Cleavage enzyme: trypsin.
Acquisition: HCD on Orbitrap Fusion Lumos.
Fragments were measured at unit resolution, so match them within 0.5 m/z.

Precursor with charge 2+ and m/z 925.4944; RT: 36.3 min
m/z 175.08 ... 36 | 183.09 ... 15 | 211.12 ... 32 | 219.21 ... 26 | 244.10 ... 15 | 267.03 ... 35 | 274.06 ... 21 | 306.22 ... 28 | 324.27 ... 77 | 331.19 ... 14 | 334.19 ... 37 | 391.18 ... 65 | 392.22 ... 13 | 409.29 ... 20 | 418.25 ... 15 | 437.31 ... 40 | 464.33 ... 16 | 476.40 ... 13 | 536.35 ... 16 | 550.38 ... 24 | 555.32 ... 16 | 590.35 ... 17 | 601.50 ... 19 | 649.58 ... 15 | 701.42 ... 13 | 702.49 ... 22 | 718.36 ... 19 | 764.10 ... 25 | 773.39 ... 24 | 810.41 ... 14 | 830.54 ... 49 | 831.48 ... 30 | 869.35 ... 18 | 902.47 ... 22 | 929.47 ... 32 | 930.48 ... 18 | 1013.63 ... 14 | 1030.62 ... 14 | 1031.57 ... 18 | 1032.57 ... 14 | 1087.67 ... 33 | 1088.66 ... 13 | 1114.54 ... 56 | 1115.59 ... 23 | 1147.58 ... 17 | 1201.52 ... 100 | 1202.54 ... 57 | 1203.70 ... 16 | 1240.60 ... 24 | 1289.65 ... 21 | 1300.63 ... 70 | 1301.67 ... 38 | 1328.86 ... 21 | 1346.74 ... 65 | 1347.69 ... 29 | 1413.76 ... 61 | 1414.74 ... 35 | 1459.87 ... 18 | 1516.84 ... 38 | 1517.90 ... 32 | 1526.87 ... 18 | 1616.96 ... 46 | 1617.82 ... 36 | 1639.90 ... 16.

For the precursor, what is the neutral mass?
1848.974 Da, the result of (m/z minus 1.00728) times 2.

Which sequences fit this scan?
IPLILVSPDEHQGEFR (very high)

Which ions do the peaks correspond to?
y1: 175.08
a2: 183.09
b2: 211.12
b3-H2O: 306.22
b3: 324.27
a4: 409.29
b4: 437.31
b5: 550.38
y10(2+): 601.50
b6: 649.58
b7-H2O: 718.36
y13(2+): 764.10
y6: 773.39
y7: 902.47
y9: 1114.54
y9 iso1: 1115.59
y10: 1201.52
y10 iso1: 1202.54
y11: 1300.63
y11 iso1: 1301.67
y12: 1413.76
y12 iso1: 1414.74
y13: 1526.87
y14: 1639.90